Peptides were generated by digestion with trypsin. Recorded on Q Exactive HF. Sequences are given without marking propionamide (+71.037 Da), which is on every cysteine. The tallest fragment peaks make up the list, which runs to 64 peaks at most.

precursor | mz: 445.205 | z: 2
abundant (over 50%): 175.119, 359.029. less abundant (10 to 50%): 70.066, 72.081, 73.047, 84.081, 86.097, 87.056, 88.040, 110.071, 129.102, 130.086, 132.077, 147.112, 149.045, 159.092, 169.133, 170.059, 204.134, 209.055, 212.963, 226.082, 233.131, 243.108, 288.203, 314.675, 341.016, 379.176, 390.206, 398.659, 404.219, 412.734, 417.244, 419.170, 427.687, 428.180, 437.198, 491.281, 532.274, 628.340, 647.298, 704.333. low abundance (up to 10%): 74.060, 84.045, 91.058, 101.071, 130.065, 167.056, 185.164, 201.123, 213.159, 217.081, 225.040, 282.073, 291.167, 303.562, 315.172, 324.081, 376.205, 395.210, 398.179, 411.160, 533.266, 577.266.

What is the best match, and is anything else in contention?
NQDDELR
Est. probability: 98%

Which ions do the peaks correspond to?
[(175.119, "y1"), (288.203, "y2"), (417.244, "y3"), (532.274, "y4"), (647.298, "y5"), (243.108, "b2"), (379.176, "y6-H2O(2+)"), (226.082, "b2-NH3"), (87.056, "a1"), (84.045, "imm E-H2O"), (86.097, "imm L/I"), (88.040, "imm D"), (101.071, "imm Q")]

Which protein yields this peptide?
GDP-Man:Man(3)GlcNAc(2)-PP-Dol alpha-1,2-mannosyltransferase (ALG11, A0AAA9T257), residues 347 to 353.

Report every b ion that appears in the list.
b2.